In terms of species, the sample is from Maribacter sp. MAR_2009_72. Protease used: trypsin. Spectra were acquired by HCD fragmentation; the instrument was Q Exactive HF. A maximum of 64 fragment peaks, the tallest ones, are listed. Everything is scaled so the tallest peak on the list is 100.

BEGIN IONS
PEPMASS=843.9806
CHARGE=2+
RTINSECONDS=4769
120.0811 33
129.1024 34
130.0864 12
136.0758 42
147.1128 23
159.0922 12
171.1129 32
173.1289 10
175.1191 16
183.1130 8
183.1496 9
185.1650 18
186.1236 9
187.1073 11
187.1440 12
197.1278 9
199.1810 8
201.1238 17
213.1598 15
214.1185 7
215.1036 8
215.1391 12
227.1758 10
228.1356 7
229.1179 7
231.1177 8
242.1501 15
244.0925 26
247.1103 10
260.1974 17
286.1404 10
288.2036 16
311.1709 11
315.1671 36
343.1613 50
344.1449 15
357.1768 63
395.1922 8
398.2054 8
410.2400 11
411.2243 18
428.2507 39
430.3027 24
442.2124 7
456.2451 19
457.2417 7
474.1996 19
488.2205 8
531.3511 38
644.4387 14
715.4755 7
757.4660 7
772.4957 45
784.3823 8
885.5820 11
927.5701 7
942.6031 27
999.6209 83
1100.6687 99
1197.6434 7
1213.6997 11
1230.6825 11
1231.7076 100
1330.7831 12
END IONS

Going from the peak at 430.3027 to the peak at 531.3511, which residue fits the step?
The spacing of 101.0484 matches threonine (T), whose residue mass is 101.0477.

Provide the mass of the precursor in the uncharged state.
1685.947 Da, obtained as 2 × (m/z − 1.00728).

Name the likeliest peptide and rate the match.
IGADVMTGGLGAITGLLK [99%]

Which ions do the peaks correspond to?
129.1024 -> y1-H2O | 130.0864 -> y1-NH3 | 147.1128 -> y1 | 171.1129 -> b2 | 187.1073 -> DV-CO internal | 187.1440 -> IT-CO internal | 197.1278 -> IT-H2O internal | 199.1810 -> LL-CO internal | 215.1036 -> DV internal | 215.1391 -> IT internal | 227.1758 -> LL internal | 228.1356 -> GGL internal | 231.1177 -> VM internal | 242.1501 -> b3 | 244.0925 -> GAD internal | 260.1974 -> y2 | 286.1404 -> ADV internal | 343.1613 -> GADV internal | 357.1768 -> b4 | 428.2507 -> a5 | 430.3027 -> y4 | 456.2451 -> b5 | 531.3511 -> y5 | 644.4387 -> y6 | 715.4755 -> y7 | 772.4957 -> y8 | 885.5820 -> y9 | 942.6031 -> y10 | 999.6209 -> y11 | 1100.6687 -> y12 | 1213.6997 -> y13-H2O | 1231.7076 -> y13 | 1330.7831 -> y14

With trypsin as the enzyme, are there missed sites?
No missed sites.

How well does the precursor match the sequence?
The expected m/z is 843.9766, making the error +4.8 ppm.